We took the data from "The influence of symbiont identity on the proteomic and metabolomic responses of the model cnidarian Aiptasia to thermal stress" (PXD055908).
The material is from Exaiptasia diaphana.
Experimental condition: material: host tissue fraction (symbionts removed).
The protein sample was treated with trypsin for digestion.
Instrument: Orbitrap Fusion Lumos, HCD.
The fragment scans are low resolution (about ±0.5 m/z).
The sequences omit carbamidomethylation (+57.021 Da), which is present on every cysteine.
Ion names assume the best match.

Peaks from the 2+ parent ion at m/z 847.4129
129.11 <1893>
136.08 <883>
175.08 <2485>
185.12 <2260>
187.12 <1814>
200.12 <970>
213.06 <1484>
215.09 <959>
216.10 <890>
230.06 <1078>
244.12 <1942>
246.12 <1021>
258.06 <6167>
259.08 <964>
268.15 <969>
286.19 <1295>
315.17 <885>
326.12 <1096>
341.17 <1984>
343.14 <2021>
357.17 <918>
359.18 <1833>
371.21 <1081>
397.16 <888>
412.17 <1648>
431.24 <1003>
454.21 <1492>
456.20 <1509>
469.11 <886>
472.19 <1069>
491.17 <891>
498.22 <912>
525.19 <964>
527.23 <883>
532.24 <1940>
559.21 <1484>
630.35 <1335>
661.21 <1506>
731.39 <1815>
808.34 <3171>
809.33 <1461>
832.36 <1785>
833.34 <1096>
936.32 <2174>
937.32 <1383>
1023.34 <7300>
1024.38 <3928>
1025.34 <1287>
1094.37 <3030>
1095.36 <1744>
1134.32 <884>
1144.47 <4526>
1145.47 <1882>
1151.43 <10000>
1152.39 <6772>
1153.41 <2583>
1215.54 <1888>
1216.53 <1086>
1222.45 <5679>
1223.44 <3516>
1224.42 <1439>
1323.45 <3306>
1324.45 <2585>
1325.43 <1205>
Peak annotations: 175.08 = y1 +R | 246.12 = y2 +A | 431.24 = y4 +NA | 532.24 = y5 +T | 661.21 = y6 +E | 808.34 = y7 +F | 936.32 = y8 +Q | 1023.34 = y9 +S | 1094.37 = y10 +A | 1151.43 = y11 +G | 1222.45 = y12 +A | 1323.45 = y13 +T | 258.06 = b3 +ADA | 371.21 = b4 +L | 472.19 = b5 +T | 454.21 = b5-H2O | 525.19 = b6-H2O | 1144.47 = b12-H2O | 230.06 = a3 | 343.14 = a4 | 809.33 = y7 13C | 937.32 = y8 13C | 1024.38 = y9 13C | 1095.36 = y10 13C | 1145.47 = b12-H2O 13C | 1152.39 = y11 13C | 1223.44 = y12 13C | 1324.45 = y13 13C
Likeliest peptide: ADALTAGASQFETNAAR
Confidence: very high
Mods: none
Chemical formula: C70H112N22O27
Monoisotopic mass: 1692.8067 Da
Backbone bonds with an ion: 13 of 16
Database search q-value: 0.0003
From protein: V-SNARE coiled-coil homology domain-containing protein (A0A913YAY5)
Residues: 41-57
Organism: Exaiptasia diaphana